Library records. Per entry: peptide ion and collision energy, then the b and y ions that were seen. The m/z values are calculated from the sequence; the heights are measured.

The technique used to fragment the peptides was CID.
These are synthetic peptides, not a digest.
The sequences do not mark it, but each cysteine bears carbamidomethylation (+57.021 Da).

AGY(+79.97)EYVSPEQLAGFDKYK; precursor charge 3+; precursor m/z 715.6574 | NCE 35
[691.851] 999 = y12^2+
[822.917] 973 = y14^2+
[741.385] 817 = y13^2+
[1008.953] 687 = y16^2+
[887.438] 532 = y15^2+
[648.335] 389 = y11^2+
[757.388] 272 = y6
[828.425] 272 = y7
[763.270] 259 = b6
[664.201] 208 = b5
[372.096] 195 = b3
[501.138] 169 = b4
[438.271] 156 = y3
[850.302] 156 = b7
[1037.464] 130 = y17^2+
[941.509] 104 = y8
[700.366] 91 = y5
[1204.456] 91 = b10
[553.298] 65 = y4
[471.258] 52 = y8^2+
[535.287] 52 = y9^2+
[999.930] 52 = b17^2+
[310.176] 39 = y2
[599.809] 39 = y10^2+
[1295.663] 39 = y11
[379.198] 26 = y6^2+
[414.716] 26 = y7^2+
[1069.568] 26 = y9
[1076.397] 26 = b9
[1317.540] 26 = b11
[1382.695] 26 = y12

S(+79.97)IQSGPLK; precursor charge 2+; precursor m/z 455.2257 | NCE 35
[629.362] 999 = y6
[501.303] 969 = y5
[414.271] 390 = y4
[409.148] 330 = b3
[281.090] 260 = b2
[315.184] 240 = y6^2+
[147.113] 170 = y1
[357.250] 150 = y3
[763.339] 150 = b7
[496.180] 140 = b4
[260.197] 50 = y2
[251.155] 40 = y5^2+
[553.202] 40 = b5
[371.727] 10 = y7^2+

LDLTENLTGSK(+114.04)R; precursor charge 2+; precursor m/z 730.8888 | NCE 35
[662.358] 999 = y5
[561.310] 809 = y4
[616.833] 549 = y10^2+
[889.485] 490 = y7
[674.347] 300 = y11^2+
[1018.528] 280 = y8
[775.442] 270 = y6
[504.289] 180 = y3
[799.420] 170 = b7
[1119.575] 150 = y9
[560.291] 140 = y9^2+
[417.257] 100 = y2
[686.336] 100 = b6
[900.467] 80 = b8
[443.250] 70 = b4
[572.293] 70 = b5
[342.202] 40 = b3
[1286.659] 40 = b11
[509.767] 30 = y8^2+
[229.118] 20 = b2
[957.489] 20 = b9
[1232.659] 20 = y10
[445.246] 10 = y7^2+
[1044.521] 10 = b10